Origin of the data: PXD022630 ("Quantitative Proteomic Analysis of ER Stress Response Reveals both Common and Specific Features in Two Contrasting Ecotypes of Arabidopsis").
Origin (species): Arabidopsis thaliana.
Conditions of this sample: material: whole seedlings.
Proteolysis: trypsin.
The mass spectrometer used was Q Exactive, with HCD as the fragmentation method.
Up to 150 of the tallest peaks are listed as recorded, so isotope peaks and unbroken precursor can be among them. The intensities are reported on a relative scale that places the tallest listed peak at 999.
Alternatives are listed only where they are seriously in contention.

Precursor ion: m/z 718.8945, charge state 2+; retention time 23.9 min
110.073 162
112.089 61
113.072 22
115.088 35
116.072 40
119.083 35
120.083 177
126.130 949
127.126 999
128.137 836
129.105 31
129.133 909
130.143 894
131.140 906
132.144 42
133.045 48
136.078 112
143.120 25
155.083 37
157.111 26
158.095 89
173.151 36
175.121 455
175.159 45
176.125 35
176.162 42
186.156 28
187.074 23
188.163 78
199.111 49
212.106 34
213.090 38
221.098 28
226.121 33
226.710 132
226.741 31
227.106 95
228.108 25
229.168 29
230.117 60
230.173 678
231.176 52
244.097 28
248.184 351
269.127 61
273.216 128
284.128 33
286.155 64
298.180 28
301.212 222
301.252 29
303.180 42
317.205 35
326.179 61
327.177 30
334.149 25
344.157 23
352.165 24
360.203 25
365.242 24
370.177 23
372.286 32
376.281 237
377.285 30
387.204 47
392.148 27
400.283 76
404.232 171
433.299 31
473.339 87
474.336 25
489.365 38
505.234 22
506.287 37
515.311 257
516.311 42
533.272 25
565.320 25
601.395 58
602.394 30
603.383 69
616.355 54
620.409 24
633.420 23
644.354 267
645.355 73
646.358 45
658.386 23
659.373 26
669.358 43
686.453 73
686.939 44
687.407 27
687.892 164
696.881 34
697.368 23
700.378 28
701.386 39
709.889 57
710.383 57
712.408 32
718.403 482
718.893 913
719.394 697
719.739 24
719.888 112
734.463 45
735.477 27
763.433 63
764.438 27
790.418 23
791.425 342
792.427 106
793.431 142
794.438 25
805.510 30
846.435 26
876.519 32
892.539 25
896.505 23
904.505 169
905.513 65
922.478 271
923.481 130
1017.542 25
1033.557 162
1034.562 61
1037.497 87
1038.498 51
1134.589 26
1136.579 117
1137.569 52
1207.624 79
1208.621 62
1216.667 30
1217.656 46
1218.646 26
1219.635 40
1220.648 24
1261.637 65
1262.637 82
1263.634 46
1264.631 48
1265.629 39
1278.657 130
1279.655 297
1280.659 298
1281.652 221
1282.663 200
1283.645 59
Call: (+229.16)-AVN(+0.98)EFLETQR
Confidence in the match: 99%
Elemental formula: C60[13C]4H102N15[15N]O21
Calculated monoisotopic mass: 1435.7510 Da
Share of listed intensity explained: 68%
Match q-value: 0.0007
Order taken from the database: none
Identified fragments: imm(R-NH3) = 112.09 | imm(F) = 120.08 | reporter ion = 126.13 | reporter ion = 127.13 | reporter ion = 128.14 | reporter ion = 129.13 | reporter ion = 130.14 | reporter ion = 131.14 | reporter ion isotope = 132.14 | y1-H2O = 157.11 | y1-NH3 = 158.10 | y1 = 175.12 | y1 isotope = 176.13 | internal TQ-H2O = 212.11 | internal TQ = 230.12 | intact tag = 230.17 | intact tag isotope = 231.18 | a1 = 273.22 | y2-NH3 = 286.16 | b1 = 301.21 | y2 = 303.18 | a2 = 372.29 | y3-NH3 = 387.20 | internal N(+0.98)EF = 392.15 | b2 = 400.28 | y3 = 404.23 | internal N(+0.98)EFL = 505.23 | b3 = 515.31 | b3 isotope = 516.31 | y4 = 533.27 | a4 = 616.36 | b4 = 644.35 | b4 isotope = 645.36 | b4 2nd isotope = 646.36 | precursor-H2O++ = 709.89 | precursor-NH3++ = 710.38 | precursor++ = 718.89 | precursor++ isotope = 719.39 | precursor++ 2nd isotope = 719.89 | a5 = 763.43 | a5 isotope = 764.44 | b5 = 791.43 | b5 isotope = 792.43 | y6 = 793.43 | y6 isotope = 794.44 | a6 = 876.52 | b6 = 904.51 | b6 isotope = 905.51 | y7 = 922.48 | y7 isotope = 923.48 | b7 = 1033.56 | b7 isotope = 1034.56 | y8 = 1037.50 | y8 isotope = 1038.50 | b8 = 1134.59 | y9 = 1136.58 | y9 isotope = 1137.57